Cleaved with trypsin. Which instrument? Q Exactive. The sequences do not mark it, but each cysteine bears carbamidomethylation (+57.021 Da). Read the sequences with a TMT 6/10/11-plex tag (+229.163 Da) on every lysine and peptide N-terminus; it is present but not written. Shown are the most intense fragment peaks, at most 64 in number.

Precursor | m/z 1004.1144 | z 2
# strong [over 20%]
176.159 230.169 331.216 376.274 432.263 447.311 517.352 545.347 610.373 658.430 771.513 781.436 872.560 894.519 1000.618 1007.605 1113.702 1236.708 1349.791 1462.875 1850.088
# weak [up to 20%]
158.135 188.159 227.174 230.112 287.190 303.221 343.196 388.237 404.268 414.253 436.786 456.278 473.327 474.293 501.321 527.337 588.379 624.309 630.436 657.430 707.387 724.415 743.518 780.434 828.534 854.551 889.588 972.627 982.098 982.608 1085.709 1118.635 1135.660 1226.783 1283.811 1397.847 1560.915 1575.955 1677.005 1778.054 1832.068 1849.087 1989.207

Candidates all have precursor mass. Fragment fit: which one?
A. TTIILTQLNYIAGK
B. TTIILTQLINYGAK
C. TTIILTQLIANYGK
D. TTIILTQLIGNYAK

It is D, TTIILTQLIGNYAK.

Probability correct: 0.99
Assignments: 227.174 is internal-II; 230.112 is internal-TQ; 230.169 is cleaved tag; 303.221 is a1; 331.216 is b1; 343.196 is internal-LTQ; 376.274 is y1; 404.268 is a2; 414.253 is b2-H2O; 432.263 is b2; 447.311 is y2; 456.278 is internal-ILTQ; 517.352 is a3; 527.337 is b3-H2O; 545.347 is b3; 610.373 is y3; 630.436 is a4; 658.430 is b4; 707.387 is y4-NH3; 724.415 is y4; 743.518 is a5; 771.513 is b5; 781.436 is y5; 854.551 is b6-H2O; 872.560 is b6; 894.519 is y6; 972.627 is a7; 982.608 is b7-H2O; 1000.618 is b7; 1007.605 is y7; 1085.709 is a8; 1113.702 is b8; 1118.635 is y8-NH3; 1135.660 is y8; 1226.783 is b9; 1236.708 is y9; 1283.811 is b10; 1349.791 is y10; 1397.847 is b11; 1462.875 is y11; 1560.915 is b12; 1575.955 is y12; 1677.005 is y13